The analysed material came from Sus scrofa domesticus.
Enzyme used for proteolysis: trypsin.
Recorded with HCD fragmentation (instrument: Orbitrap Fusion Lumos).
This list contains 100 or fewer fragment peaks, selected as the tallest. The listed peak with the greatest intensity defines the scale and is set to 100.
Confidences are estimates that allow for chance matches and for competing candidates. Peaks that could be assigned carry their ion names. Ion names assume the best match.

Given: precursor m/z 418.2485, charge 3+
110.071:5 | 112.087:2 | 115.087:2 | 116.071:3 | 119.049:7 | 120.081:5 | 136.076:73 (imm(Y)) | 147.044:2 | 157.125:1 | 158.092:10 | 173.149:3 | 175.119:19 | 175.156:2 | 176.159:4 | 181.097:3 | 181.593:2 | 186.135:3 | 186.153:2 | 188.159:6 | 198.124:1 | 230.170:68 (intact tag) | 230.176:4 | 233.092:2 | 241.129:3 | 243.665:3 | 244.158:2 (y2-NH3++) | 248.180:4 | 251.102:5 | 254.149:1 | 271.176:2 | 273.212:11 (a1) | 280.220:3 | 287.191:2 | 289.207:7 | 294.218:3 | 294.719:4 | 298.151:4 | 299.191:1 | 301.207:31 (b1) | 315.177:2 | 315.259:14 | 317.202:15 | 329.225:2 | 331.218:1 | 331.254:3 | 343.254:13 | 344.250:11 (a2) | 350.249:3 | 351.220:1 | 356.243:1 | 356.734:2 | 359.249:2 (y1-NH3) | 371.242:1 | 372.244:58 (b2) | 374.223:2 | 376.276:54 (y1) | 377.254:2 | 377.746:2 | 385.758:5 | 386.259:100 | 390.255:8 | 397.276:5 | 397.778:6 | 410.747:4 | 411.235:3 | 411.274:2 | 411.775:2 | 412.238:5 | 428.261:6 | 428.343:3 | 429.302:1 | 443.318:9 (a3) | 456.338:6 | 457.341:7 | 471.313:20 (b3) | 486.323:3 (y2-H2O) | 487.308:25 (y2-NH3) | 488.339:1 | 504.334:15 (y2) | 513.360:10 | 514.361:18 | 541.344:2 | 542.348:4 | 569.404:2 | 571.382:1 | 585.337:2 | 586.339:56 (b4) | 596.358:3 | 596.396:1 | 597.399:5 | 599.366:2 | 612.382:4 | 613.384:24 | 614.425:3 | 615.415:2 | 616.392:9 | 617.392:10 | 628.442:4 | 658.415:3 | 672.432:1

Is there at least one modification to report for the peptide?
Yes, the peptide has a TMT 6/10/11-plex tag on the N-terminus and a TMT 6/10/11-plex tag on K7.

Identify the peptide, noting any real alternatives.
(+229.16)-AAVDYQK(+229.16)
Certainty: 0.95
Next best: nothing close

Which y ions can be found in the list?
y1 and y2.